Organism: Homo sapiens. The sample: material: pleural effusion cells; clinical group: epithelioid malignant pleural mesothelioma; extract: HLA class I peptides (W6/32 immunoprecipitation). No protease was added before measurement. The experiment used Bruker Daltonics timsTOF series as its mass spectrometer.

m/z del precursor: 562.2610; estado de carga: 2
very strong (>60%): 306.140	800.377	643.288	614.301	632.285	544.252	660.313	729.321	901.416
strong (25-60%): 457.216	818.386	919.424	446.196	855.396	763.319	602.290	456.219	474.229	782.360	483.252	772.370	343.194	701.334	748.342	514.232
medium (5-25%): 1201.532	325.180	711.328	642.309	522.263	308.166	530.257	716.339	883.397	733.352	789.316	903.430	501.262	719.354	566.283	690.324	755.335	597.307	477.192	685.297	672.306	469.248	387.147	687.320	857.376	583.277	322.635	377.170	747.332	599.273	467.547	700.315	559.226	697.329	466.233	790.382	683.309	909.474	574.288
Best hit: QTLMWSATW
Reliability: 99%
Other contenders: none in contention
Mods: none | Precursor error: -8.3 ppm | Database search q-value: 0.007 | Observed mass: 1122.507 Da
Matched peaks: 306.140 -> y2, 377.170 -> y3, 343.194 -> b3, 474.229 -> b4, 660.313 -> b5, 747.332 -> b6, 818.386 -> b7, 919.424 -> b8, 446.196 -> y4-H2O, 632.285 -> y5-H2O, 763.319 -> y6-H2O, 325.180 -> b3-H2O, 456.219 -> b4-H2O, 457.216 -> b4-NH3, 642.309 -> b5-H2O, 643.288 -> b5-NH3, 729.321 -> b6-H2O, 800.377 -> b7-H2O, 901.416 -> b8-H2O, 719.354 -> a6, 790.382 -> a7